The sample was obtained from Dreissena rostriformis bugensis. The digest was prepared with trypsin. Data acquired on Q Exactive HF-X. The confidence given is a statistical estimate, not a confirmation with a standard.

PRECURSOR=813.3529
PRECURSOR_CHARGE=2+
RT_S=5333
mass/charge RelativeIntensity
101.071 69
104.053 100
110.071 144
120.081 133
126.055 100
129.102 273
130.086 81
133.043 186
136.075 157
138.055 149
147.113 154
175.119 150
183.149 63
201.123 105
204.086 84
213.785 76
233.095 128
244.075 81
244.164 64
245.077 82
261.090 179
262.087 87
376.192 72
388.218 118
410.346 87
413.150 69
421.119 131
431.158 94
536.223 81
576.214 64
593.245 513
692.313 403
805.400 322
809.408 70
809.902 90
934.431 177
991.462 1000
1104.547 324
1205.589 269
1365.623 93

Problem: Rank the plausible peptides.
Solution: MEC[+57.0215]TLGEIVGC[+57.0215]GSGR (prob. 0.99)

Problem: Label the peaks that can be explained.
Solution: {"y1": 175.12, "y4": 376.19, "y5": 536.22, "y6": 593.25, "y7": 692.31, "y8": 805.40, "y9": 934.43, "y10": 991.46, "y11": 1104.55, "y12": 1205.59, "y13": 1365.62, "b2": 261.09, "b3": 421.12, "y6-NH3": 576.21, "a2": 233.10, "int C[+57.0215]T-H2O": 244.08, "int C[+57.0215]T": 262.09, "immonium M": 104.05, "immonium C(cam)": 133.04}

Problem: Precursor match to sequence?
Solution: Taking 813.3577 as the calculated m/z, the error equals -5.8 ppm.

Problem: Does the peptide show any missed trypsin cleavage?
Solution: Missed sites: 0.

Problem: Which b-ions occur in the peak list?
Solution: b2 and b3.